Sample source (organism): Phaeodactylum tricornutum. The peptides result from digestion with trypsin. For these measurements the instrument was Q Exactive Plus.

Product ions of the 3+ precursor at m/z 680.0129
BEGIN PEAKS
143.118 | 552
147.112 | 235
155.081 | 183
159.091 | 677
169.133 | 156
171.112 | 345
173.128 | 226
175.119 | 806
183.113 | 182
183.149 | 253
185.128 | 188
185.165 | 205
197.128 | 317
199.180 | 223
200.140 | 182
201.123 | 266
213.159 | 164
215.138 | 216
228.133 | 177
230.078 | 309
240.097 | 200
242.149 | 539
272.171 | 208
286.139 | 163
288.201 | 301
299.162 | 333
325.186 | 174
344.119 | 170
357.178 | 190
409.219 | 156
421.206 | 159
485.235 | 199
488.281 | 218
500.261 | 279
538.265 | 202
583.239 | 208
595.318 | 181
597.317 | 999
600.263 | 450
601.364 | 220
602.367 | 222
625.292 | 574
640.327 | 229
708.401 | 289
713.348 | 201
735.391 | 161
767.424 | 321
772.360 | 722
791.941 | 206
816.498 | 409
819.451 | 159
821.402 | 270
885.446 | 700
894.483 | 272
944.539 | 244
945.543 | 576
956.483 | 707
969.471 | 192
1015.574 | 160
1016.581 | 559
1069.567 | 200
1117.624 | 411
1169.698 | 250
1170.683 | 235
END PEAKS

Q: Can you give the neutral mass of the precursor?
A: 2037.017 Da, found by subtracting 1.00728 from the m/z and multiplying the difference by 3.

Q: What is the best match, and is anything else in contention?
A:
#1 IQEDNLQQLALFSEYAR (99%)

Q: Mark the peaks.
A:
175.119 y1
242.149 b2
409.219 y3
538.265 y4
583.239 b5-NH3
600.263 b5
625.292 y5
713.348 b6
772.360 y6
885.446 y7
956.483 y8
969.471 b8
1069.567 y9
Probably mixed in: AGLTAETLLAELR, charge 2, m/z 679.39; its peaks: y2 288.201, y4 488.281, y5 601.364, y8 944.539, y9 1015.574